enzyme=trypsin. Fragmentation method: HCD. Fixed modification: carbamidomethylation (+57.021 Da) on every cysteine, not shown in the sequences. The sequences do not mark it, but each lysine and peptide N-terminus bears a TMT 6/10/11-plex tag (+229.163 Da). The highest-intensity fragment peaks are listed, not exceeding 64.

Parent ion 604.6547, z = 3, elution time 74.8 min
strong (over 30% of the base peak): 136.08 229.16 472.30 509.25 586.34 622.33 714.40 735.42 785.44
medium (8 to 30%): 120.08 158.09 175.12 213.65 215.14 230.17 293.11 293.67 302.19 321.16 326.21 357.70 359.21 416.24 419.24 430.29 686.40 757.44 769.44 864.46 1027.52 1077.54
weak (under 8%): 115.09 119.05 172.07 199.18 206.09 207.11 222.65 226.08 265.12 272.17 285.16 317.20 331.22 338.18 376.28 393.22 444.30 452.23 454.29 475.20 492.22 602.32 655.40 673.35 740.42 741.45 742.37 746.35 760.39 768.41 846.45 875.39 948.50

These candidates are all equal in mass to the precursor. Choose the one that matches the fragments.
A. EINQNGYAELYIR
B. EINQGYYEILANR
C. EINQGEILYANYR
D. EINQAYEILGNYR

The peptide is EINQAYEILGNYR (D). Count of matched b and y ions: 5 for A, 5 for B, 7 for C and 15 for D.

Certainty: 0.99
Peak assignments: {"y1": 175.12, "y2": 338.18, "y3": 452.23, "y4": 509.25, "y5": 622.33, "y6": 735.42, "y7": 864.46, "y8": 1027.52, "b1": 359.21, "b2": 472.30, "b3": 586.34, "b4": 714.40, "b5": 785.44, "b6": 948.50, "b7": 1077.54, "y1-NH3": 158.09, "y2-NH3": 321.16, "y4-NH3": 492.22, "y7-H2O": 846.45, "b2-H2O": 454.29, "b5-NH3": 768.41, "a1": 331.22, "a2": 444.30, "a4": 686.40, "a5": 757.44, "int GN": 172.07, "int YE-CO": 265.12, "int LGN": 285.16, "int YE": 293.11, "Y immonium": 136.08, "cleaved tag": 230.17}